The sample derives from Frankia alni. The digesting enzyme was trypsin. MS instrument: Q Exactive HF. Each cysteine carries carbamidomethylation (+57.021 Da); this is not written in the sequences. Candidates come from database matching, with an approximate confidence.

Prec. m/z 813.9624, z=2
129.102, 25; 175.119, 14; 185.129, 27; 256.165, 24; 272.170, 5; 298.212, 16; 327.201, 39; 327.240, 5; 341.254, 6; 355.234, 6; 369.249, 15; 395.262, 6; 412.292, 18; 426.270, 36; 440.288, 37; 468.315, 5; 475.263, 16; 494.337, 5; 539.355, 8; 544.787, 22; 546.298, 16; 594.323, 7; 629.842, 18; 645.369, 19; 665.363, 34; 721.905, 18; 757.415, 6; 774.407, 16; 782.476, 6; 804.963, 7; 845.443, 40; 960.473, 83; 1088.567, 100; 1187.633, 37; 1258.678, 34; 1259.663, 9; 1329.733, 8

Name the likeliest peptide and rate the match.
1) LALAAVKDAEVAGATAR, probability 99%

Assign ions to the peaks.
175.119  y1
185.129  b2
256.165  ALA internal
298.212  b3
327.201  ALAA internal
341.254  a4
355.234  LAAV internal
369.249  b4
412.292  a5
440.288  b5
475.263  y5
539.355  b6
544.787  y11++
546.298  y6
594.323  y12++
629.842  y13++
645.369  y7
665.363  y14++
721.905  y15++
757.415  y16++
774.407  y8
782.476  b8
804.963  p-H2O++
845.443  y9
960.473  y10
1088.567  y11
1187.633  y12
1258.678  y13